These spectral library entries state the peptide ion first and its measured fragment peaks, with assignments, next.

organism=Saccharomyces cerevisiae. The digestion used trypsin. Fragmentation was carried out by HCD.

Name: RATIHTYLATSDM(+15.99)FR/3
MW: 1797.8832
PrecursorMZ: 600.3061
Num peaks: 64
102.056 11
110.072 79 imm H
120.082 13 imm F
129.102 19
136.076 100 imm Y
147.114 11
175.119 19 y1
181.099 8
225.100 12
227.178 10
237.126 16 internal TY-CO
242.152 9
249.161 8
261.121 9
265.120 7 internal TY
290.173 66 b5++
317.695 30
318.684 32
326.701 10
331.692 70 b6-H2O++
340.697 83 b6++
386.219 13
399.227 44
400.222 16
405.226 14 y3-CH4SO
408.232 28
413.223 32 b7-H2O++
414.286 14 a4
422.228 34 b7++
442.279 49 b4
464.774 9
469.229 10 y3
469.767 9 b8-H2O++
478.773 12 b8++
487.250 8
499.276 13
505.278 7 b9-H2O++
514.288 7 b9++
551.344 9 a5
551.737 12
567.297 9
573.636 8
579.337 37 b5
587.255 8
594.301 9 prec-H2O+++
607.287 14 y5-CH4SO
636.364 8
662.375 7 b6-H2O
671.287 12 y5
680.395 9 b6
708.333 35 y6-CH4SO
731.357 7
772.333 27 y6
779.373 65 y7-CH4SO
794.421 7
843.361 50 y7
844.382 14
892.454 44 y8-CH4SO
907.433 12
956.453 20 y8
957.470 8
1055.530 21
1119.514 10 y9
1156.574 11 y10-CH4SO
Assignment confidence: 0.99

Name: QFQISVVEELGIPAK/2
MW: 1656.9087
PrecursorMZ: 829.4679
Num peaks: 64
101.071 36 a1
102.056 25 imm E
120.081 30 imm F
124.040 9
129.103 20 y1-H2O
130.066 30
130.087 18 y1-NH3
136.077 15
141.067 23
147.114 36 y1
159.077 55
159.093 69
187.072 100
197.129 8
214.157 19
218.152 8 y2
231.114 21
242.151 9
248.141 25 a2
259.110 13 b2-NH3
270.124 20
276.132 12 b2
276.165 11
288.134 28
315.204 85 y3
316.115 42
386.183 17 b3-H2O
387.167 54 b3-NH3
392.146 8
399.165 20
404.194 30 b3
405.183 18
417.171 11
423.226 31
430.310 8
456.184 8
457.172 10
502.198 11
513.265 8
534.263 12
551.284 32
569.273 12
598.399 9 y6
603.245 10
606.281 8
680.333 22
696.354 10
714.368 11
734.340 8
802.439 8 b7
820.464 11 prec-H2O++
827.401 43
856.489 12 y8
934.511 21
942.427 92
955.552 21 y9
956.540 14
1055.509 65
1141.646 35 y11
1156.556 86
1212.647 14 b11-H2O
1254.740 8 y12
1342.640 18
1382.784 10 y13
Assignment confidence: 0.99

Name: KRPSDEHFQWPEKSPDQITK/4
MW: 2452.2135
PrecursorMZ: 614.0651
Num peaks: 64
101.072 11 imm Q
102.056 9 imm E
110.072 27 imm H
116.071 10 y2-NH3++
120.082 22 imm F
129.103 100 y1-H2O
130.086 13 y1-NH3
136.077 25
147.114 34 y1
161.092 9
171.150 11
175.121 19
189.086 9
223.085 12
233.132 9
248.163 21 y2
272.173 22
276.137 9
280.168 19
284.870 10
298.180 10
312.171 13
335.197 14
341.146 12 internal PDQ
351.199 20 y6++
355.199 10 internal PEK
356.071 11
357.070 49
359.068 32
411.719 27
413.219 15
425.712 17 b7++
440.724 9
445.734 15
485.251 13
499.245 14 b8++
550.328 14
563.282 36 b9++
570.340 15
571.815 9 y10++
584.320 20 b5
585.306 11
587.331 16
594.379 11
596.348 26
605.369 17
605.861 18
630.344 18
642.316 16
655.654 10 b16+++
656.322 31 b10++
701.384 48 y6
702.397 11
704.855 13 b11++
755.367 15
769.371 16 b12++
788.420 24 y7
793.922 10
864.412 12
890.477 12
1002.599 12
1099.641 20
1142.624 12 y10
1311.639 11 b10
Assignment confidence: 0.99